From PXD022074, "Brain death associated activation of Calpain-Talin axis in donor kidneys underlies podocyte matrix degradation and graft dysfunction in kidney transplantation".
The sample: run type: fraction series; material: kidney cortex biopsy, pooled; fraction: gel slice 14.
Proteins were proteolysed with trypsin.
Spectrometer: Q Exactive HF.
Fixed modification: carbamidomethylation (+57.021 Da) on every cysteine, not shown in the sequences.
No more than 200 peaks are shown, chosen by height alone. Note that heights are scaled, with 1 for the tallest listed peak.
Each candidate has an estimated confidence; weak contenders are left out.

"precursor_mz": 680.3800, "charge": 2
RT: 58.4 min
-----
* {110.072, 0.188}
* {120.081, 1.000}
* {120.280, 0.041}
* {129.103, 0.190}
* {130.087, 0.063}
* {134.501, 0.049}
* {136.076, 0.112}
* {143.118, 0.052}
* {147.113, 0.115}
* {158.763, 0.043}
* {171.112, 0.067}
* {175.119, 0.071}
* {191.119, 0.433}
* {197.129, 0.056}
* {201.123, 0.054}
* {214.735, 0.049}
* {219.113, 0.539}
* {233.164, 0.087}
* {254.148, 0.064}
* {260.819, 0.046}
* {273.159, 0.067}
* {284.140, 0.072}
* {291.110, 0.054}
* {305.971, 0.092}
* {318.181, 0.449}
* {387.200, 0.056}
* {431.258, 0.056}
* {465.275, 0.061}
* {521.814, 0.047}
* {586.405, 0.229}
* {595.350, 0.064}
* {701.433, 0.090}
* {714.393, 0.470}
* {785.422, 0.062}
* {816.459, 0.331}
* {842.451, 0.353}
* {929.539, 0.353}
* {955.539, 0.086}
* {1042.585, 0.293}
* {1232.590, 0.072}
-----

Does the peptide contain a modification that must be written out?
The answer is no.

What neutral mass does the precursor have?
Subtract 1.00728 from the m/z and multiply the result by 2: 1358.745 Da.

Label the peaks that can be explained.
120.081 Imm-F, 129.103 y(1)-H2O, 130.087 y(1)-NH3, 147.113 y(1), 191.119 a(2), 201.123 y(2)-NH3, 219.113 b(2), 284.140 int. PW, 318.181 b(3), 387.200 b(4)-H2O, 431.258 y(5), 714.393 y(7), 785.422 y(8), 842.451 y(9), 955.539 y(10), 1042.585 y(11)

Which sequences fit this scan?
AFVSLGAPWGGVAK, 90%
Probably mixed in: GLFIIDDKGILR (2+, m/z 680.40): 171.112 b(2), 175.119 y(1), 586.405 y(5), 701.433 y(6), 816.459 y(7), 929.539 y(8)